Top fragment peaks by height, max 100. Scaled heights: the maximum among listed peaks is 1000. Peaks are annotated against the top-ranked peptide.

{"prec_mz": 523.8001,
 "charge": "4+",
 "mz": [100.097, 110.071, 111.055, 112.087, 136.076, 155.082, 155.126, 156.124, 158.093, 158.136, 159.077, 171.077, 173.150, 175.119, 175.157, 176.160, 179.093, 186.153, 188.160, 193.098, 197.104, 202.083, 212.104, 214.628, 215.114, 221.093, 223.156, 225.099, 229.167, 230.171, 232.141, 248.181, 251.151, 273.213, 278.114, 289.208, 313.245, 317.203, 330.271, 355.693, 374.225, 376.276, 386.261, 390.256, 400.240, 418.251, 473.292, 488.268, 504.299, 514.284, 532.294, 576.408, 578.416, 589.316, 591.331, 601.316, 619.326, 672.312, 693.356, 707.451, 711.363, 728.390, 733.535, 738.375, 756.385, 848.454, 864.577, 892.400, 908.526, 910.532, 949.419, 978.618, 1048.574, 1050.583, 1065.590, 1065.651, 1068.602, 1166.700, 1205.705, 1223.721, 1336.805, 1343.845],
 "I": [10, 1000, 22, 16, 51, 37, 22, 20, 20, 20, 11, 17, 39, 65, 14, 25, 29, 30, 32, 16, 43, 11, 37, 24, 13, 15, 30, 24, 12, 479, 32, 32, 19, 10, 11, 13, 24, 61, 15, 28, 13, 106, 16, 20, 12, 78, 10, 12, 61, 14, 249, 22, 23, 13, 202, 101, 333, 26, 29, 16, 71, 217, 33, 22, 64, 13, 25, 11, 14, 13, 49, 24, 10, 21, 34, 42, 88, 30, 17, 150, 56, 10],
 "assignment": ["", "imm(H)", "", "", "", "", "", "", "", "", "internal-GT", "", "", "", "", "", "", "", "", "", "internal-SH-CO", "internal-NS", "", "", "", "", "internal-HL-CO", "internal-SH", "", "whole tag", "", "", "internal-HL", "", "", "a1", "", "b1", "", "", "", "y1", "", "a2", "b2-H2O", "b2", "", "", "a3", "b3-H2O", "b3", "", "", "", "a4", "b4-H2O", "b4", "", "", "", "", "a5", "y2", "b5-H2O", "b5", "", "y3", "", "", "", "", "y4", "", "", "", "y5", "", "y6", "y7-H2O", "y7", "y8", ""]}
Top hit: [TMT6plex]-STNSHLGTSNMK[TMT6plex]K[TMT6plex] (near certain)
Modified residues: a TMT 6/10/11-plex tag on the N-terminus, a TMT 6/10/11-plex tag on K12 and a TMT 6/10/11-plex tag on K13; Elemental formula: C80[13C]12H157N22[15N]3O27S; Explained intensity: 74%; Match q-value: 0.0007; Source protein: Replication factor C subunit 1 (RFC1, P35251); Position in protein: 131-143; Taxon: Homo sapiens

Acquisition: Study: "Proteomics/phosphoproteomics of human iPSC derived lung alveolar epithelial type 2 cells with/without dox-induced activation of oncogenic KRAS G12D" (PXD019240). The biological material was derived from Homo sapiens. Recorded for this sample: strain: iPSC line with NKX2-1 GFP and SFTPC tdTomato reporters; material: iPSC-derived alveolar epithelial type 2 cells; genotype: doxycycline-inducible KRAS G12D in AAVS1; extract: whole proteome; tmt mix: doxycycline vs vehicle. Digest: trypsin. These spectra were measured on Q Exactive HF-X. Processing: isotope clusters collapsed and converted to charge 1; other peaks left as measured.